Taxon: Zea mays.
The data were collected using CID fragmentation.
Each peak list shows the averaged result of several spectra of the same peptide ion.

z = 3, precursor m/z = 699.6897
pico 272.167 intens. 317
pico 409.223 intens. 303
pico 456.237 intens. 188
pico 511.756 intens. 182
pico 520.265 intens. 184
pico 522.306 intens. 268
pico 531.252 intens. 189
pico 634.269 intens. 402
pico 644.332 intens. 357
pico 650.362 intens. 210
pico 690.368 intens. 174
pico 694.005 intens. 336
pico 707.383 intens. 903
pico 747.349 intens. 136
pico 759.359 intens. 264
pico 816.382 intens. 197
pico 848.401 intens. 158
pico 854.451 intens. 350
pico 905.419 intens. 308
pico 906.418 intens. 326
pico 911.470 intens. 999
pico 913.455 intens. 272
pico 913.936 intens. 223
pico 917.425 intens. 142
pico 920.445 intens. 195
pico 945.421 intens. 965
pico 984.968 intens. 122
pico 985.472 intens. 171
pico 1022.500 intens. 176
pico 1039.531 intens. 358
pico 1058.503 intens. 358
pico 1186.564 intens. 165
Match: KEC[Carbamidomethyl]LIDGELQGFGQLHPR - 99%
Theoretical neutral mass: 2096.0473 Da
Bond coverage: 15 of 17
Matched peaks: y8 911.470; b8 945.421; y6 707.383; b9 1058.503; y9 1039.531; b5 644.332; y7 854.451; parent-NH3+++ 694.005; y2 272.167; y3 409.223; y4 522.306; b6 759.359; y5 650.362; b7 816.382; y16++ 920.445; b4 531.252; y8++ 456.237; y9++ 520.265; y9-NH3++ 511.756; y9-NH3 1022.500; y17++ isotope 985.472; b10 1186.564; a8 917.425; y17++ 984.968